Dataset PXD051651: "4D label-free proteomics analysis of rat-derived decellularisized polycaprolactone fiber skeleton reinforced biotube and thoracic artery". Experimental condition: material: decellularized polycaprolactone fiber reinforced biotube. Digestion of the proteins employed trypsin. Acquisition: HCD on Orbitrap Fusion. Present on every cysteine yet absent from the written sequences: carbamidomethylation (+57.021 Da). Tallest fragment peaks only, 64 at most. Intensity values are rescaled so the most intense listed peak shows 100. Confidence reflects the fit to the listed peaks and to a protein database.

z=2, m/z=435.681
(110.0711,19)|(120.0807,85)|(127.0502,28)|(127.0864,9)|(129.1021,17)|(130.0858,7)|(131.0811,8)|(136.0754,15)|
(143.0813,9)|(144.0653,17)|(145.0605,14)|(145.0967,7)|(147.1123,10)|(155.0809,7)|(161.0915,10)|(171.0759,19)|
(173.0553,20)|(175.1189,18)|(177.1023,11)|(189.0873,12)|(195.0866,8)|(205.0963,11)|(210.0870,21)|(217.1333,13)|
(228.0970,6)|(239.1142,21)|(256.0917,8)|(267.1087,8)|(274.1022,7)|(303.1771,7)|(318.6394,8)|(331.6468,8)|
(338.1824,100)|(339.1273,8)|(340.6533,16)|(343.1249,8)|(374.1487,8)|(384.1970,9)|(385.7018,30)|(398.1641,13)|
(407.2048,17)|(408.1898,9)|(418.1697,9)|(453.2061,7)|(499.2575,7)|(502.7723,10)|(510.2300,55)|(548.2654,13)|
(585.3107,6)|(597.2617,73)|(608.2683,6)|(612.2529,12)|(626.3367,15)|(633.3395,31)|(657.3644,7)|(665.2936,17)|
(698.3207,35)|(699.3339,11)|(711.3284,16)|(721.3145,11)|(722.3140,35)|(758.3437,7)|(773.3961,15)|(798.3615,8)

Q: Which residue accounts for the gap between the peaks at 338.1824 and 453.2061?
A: Gap: 115.0237 | Match: aspartate (D) | Residue mass: 115.0269

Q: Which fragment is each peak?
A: 175.1189 (y1 +R), 338.1824 (y2 +Y), 453.2061 (y3 +D), 510.2300 (y4 +G), 597.2617 (y5 +S), 173.0553 (b2 +GD), 274.1022 (b3 +T), 340.6533 (y6-H2O^2), 398.1641 (y7-H2O^2), 256.0917 (b3-H2O), 343.1249 (b4-H2O), 145.0605 (a2), 136.0754 (immonium Y)

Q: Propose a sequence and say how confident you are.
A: GDTSGDYR (0.99)

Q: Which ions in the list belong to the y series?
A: y1, y2, y3, y4 and y5.

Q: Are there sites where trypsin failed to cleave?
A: None were missed.

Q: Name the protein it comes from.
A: Annexin A4 (Anxa4, P55260), residues 301 to 308 (shared; other genes: 2).